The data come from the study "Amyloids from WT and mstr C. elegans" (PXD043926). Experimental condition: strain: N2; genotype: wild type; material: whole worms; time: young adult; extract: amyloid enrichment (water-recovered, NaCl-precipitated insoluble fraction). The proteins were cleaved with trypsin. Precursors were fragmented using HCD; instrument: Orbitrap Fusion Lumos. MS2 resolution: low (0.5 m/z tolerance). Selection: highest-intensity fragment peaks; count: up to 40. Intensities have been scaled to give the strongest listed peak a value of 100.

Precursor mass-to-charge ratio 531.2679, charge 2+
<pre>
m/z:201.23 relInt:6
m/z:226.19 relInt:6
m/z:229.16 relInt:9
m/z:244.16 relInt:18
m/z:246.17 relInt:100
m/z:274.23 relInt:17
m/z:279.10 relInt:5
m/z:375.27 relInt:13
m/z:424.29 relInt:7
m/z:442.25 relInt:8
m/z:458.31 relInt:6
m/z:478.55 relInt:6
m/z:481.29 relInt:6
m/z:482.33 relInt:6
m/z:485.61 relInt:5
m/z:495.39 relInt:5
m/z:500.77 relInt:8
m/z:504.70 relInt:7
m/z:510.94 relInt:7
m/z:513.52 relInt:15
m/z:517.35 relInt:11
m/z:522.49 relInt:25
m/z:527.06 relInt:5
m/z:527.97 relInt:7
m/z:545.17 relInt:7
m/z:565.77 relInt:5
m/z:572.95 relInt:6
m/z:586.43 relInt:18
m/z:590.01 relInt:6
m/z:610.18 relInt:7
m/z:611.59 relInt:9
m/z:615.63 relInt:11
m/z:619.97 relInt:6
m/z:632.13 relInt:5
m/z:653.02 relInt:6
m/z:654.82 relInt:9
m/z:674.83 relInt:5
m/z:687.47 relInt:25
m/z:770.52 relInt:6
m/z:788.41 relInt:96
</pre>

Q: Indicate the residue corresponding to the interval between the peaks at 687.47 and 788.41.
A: Subtraction gives 100.94, which matches the residue mass of threonine (T) (101.05).

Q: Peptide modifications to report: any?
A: Yes; carbamidomethylation on C1.

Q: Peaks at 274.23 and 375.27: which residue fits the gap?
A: Taking the difference yields 101.04, in agreement with threonine (T), residue mass 101.05.

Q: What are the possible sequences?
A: C(cam)ITTGSPTPK (98%)

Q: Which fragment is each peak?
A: 226.19 y2-H2O, 244.16 y2, 246.17 a2, 274.23 b2, 375.27 b3, 424.29 y4-H2O, 442.25 y4, 458.31 b4-H2O, 522.49 precursor-H2O++, 586.43 y6, 687.47 y7, 770.52 y8-H2O, 788.41 y8

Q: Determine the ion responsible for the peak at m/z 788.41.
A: At m/z 788.41 the ion is y8, which denotes the last 8 residues (TTGSPTPK), charge 1+.

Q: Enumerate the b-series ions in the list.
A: b2 and b3.

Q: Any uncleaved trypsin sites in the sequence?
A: No missed cleavages.